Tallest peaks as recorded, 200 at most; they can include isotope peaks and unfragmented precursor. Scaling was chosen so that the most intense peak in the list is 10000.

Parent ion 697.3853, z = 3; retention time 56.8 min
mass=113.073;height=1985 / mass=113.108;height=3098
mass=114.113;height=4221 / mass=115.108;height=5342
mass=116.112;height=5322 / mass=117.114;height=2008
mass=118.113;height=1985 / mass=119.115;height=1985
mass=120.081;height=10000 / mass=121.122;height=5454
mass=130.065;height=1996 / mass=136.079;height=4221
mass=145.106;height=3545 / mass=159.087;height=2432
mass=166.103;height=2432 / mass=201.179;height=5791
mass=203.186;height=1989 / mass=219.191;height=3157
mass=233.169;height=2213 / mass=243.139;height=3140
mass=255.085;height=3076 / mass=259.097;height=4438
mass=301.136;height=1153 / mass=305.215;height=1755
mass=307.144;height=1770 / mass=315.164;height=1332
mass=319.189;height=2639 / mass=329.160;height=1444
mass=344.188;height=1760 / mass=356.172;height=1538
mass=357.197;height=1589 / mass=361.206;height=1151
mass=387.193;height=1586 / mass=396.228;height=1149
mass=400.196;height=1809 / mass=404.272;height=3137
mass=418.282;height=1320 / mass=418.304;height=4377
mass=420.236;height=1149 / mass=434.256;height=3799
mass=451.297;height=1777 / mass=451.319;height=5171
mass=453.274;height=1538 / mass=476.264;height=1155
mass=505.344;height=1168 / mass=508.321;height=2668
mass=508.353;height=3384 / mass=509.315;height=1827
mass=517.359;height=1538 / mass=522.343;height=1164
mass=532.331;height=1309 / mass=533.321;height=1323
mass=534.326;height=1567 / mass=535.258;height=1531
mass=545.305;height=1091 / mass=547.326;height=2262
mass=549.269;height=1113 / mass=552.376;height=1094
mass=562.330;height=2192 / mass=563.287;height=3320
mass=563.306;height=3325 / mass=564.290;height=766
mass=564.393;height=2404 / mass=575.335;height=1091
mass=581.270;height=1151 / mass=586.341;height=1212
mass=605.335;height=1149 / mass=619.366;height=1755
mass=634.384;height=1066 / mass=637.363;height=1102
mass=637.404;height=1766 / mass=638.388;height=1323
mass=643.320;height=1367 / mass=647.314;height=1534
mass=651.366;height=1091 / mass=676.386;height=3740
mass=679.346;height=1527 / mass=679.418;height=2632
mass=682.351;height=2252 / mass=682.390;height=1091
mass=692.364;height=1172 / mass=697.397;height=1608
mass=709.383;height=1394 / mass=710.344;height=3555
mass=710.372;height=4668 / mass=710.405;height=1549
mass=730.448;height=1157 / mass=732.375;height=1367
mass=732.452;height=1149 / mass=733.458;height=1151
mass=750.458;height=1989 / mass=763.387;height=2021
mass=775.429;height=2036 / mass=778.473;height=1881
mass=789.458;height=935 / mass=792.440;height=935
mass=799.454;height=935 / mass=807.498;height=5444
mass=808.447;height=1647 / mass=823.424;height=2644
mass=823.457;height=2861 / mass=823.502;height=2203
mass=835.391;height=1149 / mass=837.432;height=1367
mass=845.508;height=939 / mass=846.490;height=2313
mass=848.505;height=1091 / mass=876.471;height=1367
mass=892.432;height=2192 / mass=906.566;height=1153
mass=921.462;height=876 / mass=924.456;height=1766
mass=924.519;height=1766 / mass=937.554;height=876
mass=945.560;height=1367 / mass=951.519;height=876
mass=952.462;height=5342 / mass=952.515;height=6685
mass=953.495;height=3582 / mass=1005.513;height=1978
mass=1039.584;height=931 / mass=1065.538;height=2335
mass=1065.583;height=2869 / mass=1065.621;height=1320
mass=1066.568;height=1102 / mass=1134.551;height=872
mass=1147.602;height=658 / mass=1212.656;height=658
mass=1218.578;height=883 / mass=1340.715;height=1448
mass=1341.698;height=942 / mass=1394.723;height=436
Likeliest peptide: [+304.2054]-EEFLELFAGLEGK[+304.2054] (0.99)
Chemical formula: C83[13C]14H152N20[15N]2O28
Calculated monoisotopic mass: 2089.1557 Da
Precursor mass error: -10.3 ppm
Share of listed intensity explained: 29%
Bond coverage: 11 of 12
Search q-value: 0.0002
Precursor neutral mass: 2089.134 Da
Assigned peaks:
113.11,reporter
114.11,reporter
115.11,reporter
116.11,reporter
117.11,reporter
118.11,reporter
119.12,reporter
121.12,reporter
305.22,intact tag
319.19,y3(2+)
434.26,b1
451.32,y1
563.31,b2
619.37,y3-18
682.39,y10-17(2+)
692.36,b3-18
697.40,prec(3+)
710.37,b3
732.45,y4-18
733.46,y4-17
750.46,y4
807.50,y5
823.46,b4
952.52,b5
1065.58,b6
1212.66,b7
1340.72,b9

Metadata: Sample organism: Arachis hypogaea. Sample details: run type: fraction series; material: shell; extract: high-pH reversed-phase peptide fraction; itraq channels: mixed treatment conditions. Proteolytic enzyme: trypsin. Measurements were performed with TripleTOF 5600 as the instrument.